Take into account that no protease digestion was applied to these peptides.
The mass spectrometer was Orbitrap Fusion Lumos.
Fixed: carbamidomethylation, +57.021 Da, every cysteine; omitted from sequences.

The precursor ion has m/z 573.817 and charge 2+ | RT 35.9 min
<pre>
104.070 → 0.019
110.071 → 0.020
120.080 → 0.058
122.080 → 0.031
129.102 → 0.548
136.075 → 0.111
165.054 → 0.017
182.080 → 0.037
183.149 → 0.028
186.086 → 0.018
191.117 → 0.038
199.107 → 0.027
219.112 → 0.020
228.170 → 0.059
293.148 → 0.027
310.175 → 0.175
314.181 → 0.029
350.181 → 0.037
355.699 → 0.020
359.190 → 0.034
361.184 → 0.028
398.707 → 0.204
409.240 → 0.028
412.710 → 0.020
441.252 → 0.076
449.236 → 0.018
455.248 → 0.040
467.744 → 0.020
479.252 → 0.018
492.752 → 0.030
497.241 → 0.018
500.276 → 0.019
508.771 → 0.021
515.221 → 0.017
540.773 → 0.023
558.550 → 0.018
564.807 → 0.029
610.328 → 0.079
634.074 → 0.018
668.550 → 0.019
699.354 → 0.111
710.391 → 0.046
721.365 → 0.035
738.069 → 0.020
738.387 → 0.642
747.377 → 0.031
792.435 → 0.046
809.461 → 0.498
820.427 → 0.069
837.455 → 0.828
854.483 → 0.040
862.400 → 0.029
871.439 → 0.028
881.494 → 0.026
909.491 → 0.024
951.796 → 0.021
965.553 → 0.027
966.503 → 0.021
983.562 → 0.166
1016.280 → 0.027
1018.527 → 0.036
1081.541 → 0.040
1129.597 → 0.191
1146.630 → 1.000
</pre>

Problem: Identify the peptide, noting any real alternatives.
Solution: NPRELQVKY
Reliability: near certain
Other possibilities: -

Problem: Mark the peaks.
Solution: 136.075 Y immonium, 182.080 y1, 293.148 y2-NH3, 310.175 y2, 361.184 b6-NH3++, 409.240 y3, 497.241 b4, 564.807 parent-H2O++, 610.328 b5, 710.391 a6, 721.365 b6-NH3, 738.387 b6, 809.461 a7, 820.427 b7-NH3, 837.455 b7, 965.553 b8, 1146.630 parent

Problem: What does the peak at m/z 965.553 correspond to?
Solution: m/z 965.553 is b8: the first 8 residues (NPRELQVK), charge 1+.

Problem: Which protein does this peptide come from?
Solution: Modulator of apoptosis 1 (MOAP1, Q96BY2, Homo sapiens), residues 246 to 254.

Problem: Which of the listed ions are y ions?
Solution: y1, y2 and y3.

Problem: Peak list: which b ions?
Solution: b4, b5, b6, b7 and b8.